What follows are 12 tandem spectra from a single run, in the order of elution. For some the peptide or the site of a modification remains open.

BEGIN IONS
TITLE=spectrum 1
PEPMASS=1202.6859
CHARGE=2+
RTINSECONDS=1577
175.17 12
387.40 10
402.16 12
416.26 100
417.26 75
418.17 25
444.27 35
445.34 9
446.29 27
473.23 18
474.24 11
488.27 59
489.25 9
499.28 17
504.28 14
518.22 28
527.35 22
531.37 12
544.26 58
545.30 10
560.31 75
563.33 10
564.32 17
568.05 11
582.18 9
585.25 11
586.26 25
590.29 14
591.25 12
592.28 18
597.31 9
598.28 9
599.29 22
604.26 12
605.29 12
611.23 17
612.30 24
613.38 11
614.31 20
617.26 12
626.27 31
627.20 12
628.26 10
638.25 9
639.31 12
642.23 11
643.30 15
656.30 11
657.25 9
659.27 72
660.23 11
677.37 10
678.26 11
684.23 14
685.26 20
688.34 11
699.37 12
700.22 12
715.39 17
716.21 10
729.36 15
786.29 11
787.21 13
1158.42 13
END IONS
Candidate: SGTGKSTLIKLLAGLYSPGSGQIR
Confidence: low
Close rivals: FQLSSLRSTLNVSAALRQAVSR - very low
Different peptides fit this precursor.
Annotation, taking the likeliest candidate: 175.17 [y_1] | 416.26 [y_3] | 473.23 [y_4] | 518.22 [b_6] | 560.31 [y_5] | 599.29 [y_6-H2O] | 617.26 [y_6] | 715.39 [b_8-NH3] | 716.21 [b_8-NH3 isotope]

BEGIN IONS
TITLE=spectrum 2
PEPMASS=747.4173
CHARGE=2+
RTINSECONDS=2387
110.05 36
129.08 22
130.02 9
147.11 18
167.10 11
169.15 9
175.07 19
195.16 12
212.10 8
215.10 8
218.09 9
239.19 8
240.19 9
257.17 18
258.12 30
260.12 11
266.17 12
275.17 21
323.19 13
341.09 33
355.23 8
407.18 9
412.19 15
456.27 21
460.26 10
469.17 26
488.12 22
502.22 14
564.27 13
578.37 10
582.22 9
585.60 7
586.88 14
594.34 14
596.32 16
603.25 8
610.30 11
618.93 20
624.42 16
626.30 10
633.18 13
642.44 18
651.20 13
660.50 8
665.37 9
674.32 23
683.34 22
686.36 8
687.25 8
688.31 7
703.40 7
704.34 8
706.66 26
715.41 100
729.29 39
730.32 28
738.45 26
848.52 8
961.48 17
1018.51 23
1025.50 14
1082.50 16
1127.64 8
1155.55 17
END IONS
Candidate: LEGRPVM[Oxidation]IIGHQK
Confidence: very high
Annotation: 110.05 [immonium H] | 129.08 [y_1-H2O] | 147.11 [y_1] | 215.10 [a_2] | 257.17 [y_2-H2O] | 258.12 [y_2-NH3] | 275.17 [y_2] | 412.19 [y_3] | 456.27 [b_4] | 469.17 [y_4] | 564.27 [y_5-H2O] | 582.22 [y_5] | 624.42 [a_6] | 738.45 [parent-H2O++] | 1025.50 [b_9] | 1082.50 [b_10]

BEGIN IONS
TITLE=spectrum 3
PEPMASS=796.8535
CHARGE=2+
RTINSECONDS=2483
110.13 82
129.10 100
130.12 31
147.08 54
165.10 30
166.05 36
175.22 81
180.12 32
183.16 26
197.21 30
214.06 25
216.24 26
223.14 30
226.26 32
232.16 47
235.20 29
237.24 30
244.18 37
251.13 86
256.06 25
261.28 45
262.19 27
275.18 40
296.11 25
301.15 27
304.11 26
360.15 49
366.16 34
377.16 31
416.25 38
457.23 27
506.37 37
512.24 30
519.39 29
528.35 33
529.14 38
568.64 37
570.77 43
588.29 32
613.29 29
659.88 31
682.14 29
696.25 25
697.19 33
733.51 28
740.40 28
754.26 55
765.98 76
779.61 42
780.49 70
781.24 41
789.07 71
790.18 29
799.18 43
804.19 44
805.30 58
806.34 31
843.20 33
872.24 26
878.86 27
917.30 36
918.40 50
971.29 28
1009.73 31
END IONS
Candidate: LM[Oxidation]DYHLNEAEEGR
Confidence: high
Annotation: 110.13 [immonium H] | 175.22 [y_1] | 214.06 [y_2-H2O] | 232.16 [y_2] | 261.28 [b_2] | 740.40 [y_12++] | 804.19 [y_7] | 917.30 [y_8]

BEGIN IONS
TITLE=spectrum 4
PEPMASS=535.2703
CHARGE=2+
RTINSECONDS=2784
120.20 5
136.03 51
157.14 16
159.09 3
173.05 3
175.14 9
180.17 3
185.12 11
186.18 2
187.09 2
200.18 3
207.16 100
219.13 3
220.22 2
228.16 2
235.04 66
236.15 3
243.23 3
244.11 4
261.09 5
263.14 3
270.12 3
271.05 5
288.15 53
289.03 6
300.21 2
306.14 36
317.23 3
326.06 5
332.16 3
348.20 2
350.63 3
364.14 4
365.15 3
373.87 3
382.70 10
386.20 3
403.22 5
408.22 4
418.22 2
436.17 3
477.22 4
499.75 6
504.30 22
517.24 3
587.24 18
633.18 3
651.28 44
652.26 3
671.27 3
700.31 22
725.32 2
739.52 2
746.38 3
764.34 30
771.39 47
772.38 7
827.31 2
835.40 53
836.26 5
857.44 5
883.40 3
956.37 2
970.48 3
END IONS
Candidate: AYALM[Oxidation]TDIR
Confidence: very high
Annotation: 136.03 [immonium Y] | 157.14 [y_1-H2O] | 175.14 [y_1] | 207.16 [a_2] | 235.04 [b_2] | 270.12 [y_2-H2O] | 288.15 [y_2] | 306.14 [b_3] | 382.70 [y_6++] | 386.20 [y_3-NH3] | 403.22 [y_3] | 418.22 [y_7++] | 499.75 [y_8++] | 504.30 [y_4] | 633.18 [y_5-H2O] | 651.28 [y_5] | 652.26 [y_5 isotope] | 746.38 [y_6-H2O] | 764.34 [y_6] | 835.40 [y_7] | 836.26 [y_7 isotope]

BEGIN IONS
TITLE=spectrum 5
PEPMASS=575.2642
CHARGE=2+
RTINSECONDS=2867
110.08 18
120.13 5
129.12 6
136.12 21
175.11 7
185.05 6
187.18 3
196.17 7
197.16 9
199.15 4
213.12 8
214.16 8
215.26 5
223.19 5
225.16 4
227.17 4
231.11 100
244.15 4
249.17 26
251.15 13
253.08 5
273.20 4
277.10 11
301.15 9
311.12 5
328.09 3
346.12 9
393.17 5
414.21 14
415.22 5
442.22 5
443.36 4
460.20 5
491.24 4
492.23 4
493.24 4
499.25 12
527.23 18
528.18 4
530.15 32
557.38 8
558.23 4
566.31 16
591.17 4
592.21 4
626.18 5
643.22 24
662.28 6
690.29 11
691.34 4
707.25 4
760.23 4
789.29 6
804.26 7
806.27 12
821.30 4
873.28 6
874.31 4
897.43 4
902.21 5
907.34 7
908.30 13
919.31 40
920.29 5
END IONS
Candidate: LYLHYNDPD
Confidence: very high
Annotation: 110.08 [immonium H] | 136.12 [immonium Y] | 213.12 [y_2-H2O] | 231.11 [y_2] | 249.17 [a_2] | 277.10 [b_2] | 328.09 [y_3-H2O] | 346.12 [y_3] | 442.22 [y_4-H2O] | 499.25 [a_4] | 527.23 [b_4] | 528.18 [b_4 isotope] | 566.31 [parent-H2O++] | 690.29 [b_5] | 691.34 [b_5 isotope] | 760.23 [y_6] | 804.26 [b_6] | 873.28 [y_7] | 874.31 [y_7 isotope] | 919.31 [b_7] | 920.29 [b_7 isotope]

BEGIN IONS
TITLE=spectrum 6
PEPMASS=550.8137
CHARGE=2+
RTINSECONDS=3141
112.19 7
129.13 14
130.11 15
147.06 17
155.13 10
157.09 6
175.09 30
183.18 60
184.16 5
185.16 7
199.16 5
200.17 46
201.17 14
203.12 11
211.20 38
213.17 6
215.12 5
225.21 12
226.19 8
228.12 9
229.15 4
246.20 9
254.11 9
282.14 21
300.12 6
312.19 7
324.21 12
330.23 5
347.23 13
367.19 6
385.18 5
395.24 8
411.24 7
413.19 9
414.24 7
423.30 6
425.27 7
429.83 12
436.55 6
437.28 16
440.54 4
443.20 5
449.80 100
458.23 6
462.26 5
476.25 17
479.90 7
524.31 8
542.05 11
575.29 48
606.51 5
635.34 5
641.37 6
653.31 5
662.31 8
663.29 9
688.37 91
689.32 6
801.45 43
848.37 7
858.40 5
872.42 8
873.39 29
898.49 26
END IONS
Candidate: DSPLLVETVK
Confidence: very high
Annotation: 129.13 [y_1-H2O] | 130.11 [y_1-NH3] | 147.06 [y_1] | 175.09 [a_2] | 203.12 [b_2] | 228.12 [y_2-H2O] | 246.20 [y_2] | 282.14 [b_3-H2O] | 300.12 [b_3] | 330.23 [y_3-NH3] | 347.23 [y_3] | 385.18 [a_4] | 395.24 [b_4-H2O] | 413.19 [b_4] | 449.80 [y_8++] | 458.23 [y_4-H2O] | 476.25 [y_4] | 542.05 [parent-H2O++] | 575.29 [y_5] | 688.37 [y_6] | 689.32 [y_6 isotope] | 801.45 [y_7] | 898.49 [y_8]

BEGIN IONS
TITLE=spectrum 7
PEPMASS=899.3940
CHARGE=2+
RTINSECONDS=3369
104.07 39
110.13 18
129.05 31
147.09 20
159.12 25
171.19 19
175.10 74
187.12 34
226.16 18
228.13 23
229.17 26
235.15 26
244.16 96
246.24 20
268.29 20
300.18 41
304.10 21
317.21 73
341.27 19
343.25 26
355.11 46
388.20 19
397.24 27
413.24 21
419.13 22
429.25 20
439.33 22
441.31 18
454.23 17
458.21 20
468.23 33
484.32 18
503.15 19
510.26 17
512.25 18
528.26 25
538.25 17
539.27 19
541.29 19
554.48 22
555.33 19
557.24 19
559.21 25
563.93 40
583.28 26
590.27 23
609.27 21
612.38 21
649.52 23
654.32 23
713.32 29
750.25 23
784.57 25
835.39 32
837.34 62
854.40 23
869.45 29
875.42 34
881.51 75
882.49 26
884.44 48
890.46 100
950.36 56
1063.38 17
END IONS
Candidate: SAMGDDGTILSC[Carbamidomethyl]SC[Carbamidomethyl]VPK
Confidence: very high
Annotation: 104.07 [immonium M] | 129.05 [y_1-H2O] | 147.09 [y_1] | 159.12 [b_2] | 226.16 [y_2-H2O] | 244.16 [y_2] | 343.25 [y_3] | 503.15 [y_4] | 559.21 [b_6-H2O] | 590.27 [y_5] | 750.25 [y_6] | 837.34 [y_7] | 890.46 [parent-H2O++] | 950.36 [y_8] | 1063.38 [y_9]

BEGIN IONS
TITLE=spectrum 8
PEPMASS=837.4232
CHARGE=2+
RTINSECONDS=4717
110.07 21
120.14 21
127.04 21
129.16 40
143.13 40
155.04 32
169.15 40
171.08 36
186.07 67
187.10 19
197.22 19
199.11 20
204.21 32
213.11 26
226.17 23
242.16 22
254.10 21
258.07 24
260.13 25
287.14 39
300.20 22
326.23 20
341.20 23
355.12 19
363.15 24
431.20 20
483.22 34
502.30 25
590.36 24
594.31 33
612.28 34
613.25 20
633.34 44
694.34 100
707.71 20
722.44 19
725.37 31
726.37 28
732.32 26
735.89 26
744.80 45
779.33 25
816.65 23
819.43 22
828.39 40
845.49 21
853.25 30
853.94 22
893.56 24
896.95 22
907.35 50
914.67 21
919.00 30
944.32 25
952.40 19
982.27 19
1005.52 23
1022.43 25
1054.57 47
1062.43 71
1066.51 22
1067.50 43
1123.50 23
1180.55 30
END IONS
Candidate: ANTPDIGC[Carbamidomethyl]LVMANIGK
Confidence: very high
Annotation: 129.16 [y_1-H2O] | 169.15 [b_2-NH3] | 186.07 [b_2] | 204.21 [y_2] | 287.14 [b_3] | 300.20 [y_3-NH3] | 431.20 [y_4] | 502.30 [y_5] | 594.31 [b_6-H2O] | 612.28 [b_6] | 633.34 [y_6] | 694.34 [y_13++] | 732.32 [y_7] | 744.80 [y_14++] | 828.39 [parent-H2O++] | 845.49 [y_8] | 1005.52 [y_9] | 1062.43 [y_10]

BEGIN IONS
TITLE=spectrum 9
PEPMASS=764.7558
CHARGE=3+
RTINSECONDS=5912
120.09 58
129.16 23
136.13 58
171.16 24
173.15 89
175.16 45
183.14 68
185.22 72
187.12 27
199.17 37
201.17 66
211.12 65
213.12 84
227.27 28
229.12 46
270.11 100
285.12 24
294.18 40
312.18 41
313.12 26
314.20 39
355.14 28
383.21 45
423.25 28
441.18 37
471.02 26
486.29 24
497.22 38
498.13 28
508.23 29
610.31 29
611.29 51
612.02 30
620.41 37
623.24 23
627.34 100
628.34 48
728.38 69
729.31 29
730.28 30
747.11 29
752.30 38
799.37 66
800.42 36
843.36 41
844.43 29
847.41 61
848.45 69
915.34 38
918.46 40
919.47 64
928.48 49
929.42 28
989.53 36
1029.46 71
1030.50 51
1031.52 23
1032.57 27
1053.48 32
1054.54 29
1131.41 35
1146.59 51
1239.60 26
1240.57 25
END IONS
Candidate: LVVEEC[Carbamidomethyl]LPLPLTEATPLLER
Confidence: very high
Annotation: 175.16 [y_1] | 185.22 [a_2] | 213.12 [b_2] | 294.18 [b_3-H2O] | 312.18 [b_3] | 314.20 [y_5++] | 423.25 [b_4-H2O] | 441.18 [b_4] | 610.31 [y_5-NH3] | 620.41 [y_11++] | 623.24 [b_11-H2O++] | 627.34 [y_5] | 628.34 [y_5 isotope] | 728.38 [y_6] | 729.31 [y_6 isotope] | 730.28 [b_6] | 799.37 [y_7] | 800.42 [y_7 isotope] | 843.36 [b_7] | 928.48 [y_8] | 929.42 [y_8 isotope] | 1029.46 [y_9] | 1030.50 [y_9 isotope] | 1053.48 [b_9] | 1239.60 [y_11] | 1240.57 [y_11 isotope]

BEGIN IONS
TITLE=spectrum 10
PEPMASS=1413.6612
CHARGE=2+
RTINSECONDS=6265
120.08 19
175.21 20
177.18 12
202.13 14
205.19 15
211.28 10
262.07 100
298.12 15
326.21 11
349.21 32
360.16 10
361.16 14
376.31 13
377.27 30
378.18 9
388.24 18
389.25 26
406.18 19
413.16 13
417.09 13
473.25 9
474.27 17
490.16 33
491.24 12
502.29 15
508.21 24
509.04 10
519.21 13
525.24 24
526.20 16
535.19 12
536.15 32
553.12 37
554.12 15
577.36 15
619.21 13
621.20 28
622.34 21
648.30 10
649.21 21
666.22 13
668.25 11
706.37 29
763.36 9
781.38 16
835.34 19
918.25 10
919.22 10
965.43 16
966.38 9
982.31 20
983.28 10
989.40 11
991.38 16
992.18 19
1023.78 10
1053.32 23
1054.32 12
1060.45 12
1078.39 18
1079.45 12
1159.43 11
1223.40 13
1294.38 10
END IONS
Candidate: GFSNFIDPLSPDELAGLAM[Oxidation]ESEIDSR
Confidence: very high
Annotation: 120.08 [immonium F] | 175.21 [y_1] | 177.18 [a_2] | 205.19 [b_2] | 262.07 [y_2] | 360.16 [y_3-NH3] | 377.27 [y_3] | 388.24 [b_4-H2O] | 406.18 [b_4] | 473.25 [y_4-NH3] | 490.16 [y_4] | 491.24 [y_4 isotope] | 525.24 [a_5] | 535.19 [b_5-H2O] | 536.15 [b_5-NH3] | 553.12 [b_5] | 554.12 [b_5 isotope] | 619.21 [y_5] | 648.30 [b_6-H2O] | 649.21 [b_6-NH3] | 666.22 [b_6] | 706.37 [y_6] | 763.36 [b_7-H2O] | 781.38 [b_7] | 835.34 [y_7] | 965.43 [y_8-NH3] | 966.38 [y_8-NH3 isotope] | 982.31 [y_8] | 983.28 [y_8 isotope] | 991.38 [b_9] | 1053.32 [y_9] | 1054.32 [y_9 isotope] | 1060.45 [b_10-H2O] | 1078.39 [b_10] | 1079.45 [b_10 isotope] | 1223.40 [y_11] | 1294.38 [y_12]

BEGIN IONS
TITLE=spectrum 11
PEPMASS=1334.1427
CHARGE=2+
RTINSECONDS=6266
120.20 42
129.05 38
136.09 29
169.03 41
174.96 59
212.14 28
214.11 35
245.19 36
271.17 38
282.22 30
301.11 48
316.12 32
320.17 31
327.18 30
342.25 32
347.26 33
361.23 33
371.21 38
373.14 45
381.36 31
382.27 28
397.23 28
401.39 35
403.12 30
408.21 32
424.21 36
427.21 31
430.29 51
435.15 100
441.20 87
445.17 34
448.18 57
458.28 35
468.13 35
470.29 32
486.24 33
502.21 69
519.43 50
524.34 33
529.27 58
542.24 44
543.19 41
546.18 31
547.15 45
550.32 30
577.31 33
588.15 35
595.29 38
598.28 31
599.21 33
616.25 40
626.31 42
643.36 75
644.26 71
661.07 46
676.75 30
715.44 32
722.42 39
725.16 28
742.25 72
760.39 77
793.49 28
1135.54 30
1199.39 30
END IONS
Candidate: FATAGVNVPDSVFYTSAM[Oxidation]ATADFLR
Confidence: high
Annotation: 136.09 [immonium Y] | 174.96 [y_1] | 320.17 [b_3] | 373.14 [b_4-H2O] | 435.15 [y_3] | 448.18 [b_5] | 529.27 [b_6-H2O] | 547.15 [b_6] | 550.32 [y_4] | 661.07 [b_7] | 722.42 [y_6] | 742.25 [b_8-H2O] | 760.39 [b_8] | 793.49 [y_7] | 1199.39 [y_11]

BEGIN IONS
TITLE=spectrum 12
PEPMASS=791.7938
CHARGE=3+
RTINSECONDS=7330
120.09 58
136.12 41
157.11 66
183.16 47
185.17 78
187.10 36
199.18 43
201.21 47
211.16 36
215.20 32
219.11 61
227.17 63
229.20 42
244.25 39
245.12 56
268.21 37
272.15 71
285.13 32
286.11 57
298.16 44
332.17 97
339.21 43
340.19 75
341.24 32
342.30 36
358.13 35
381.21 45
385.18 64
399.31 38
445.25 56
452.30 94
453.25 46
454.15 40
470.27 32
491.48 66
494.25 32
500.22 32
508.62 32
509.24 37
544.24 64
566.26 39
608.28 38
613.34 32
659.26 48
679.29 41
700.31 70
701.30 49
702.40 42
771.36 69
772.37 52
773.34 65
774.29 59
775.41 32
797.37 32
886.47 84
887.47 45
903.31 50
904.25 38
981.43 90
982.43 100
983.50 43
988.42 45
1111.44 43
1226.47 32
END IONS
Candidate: ALLTAPELLLLDEPLASLDIPR
Confidence: very high
Annotation: 157.11 [a_2] | 272.15 [y_2] | 298.16 [b_3] | 381.21 [b_4-H2O] | 385.18 [y_3] | 470.27 [b_5] | 500.22 [y_4] | 613.34 [y_5] | 700.31 [y_6] | 771.36 [y_7] | 981.43 [y_9]

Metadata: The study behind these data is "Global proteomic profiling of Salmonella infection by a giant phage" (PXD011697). Sample origin: Salmonella phage SPN3US. Experimental condition: material: cells; medium: M9CA medium with glucose. The protease used was trypsin. Note that the instrument was Orbitrap Fusion Lumos. Fragment m/z values are accurate only to about 0.5.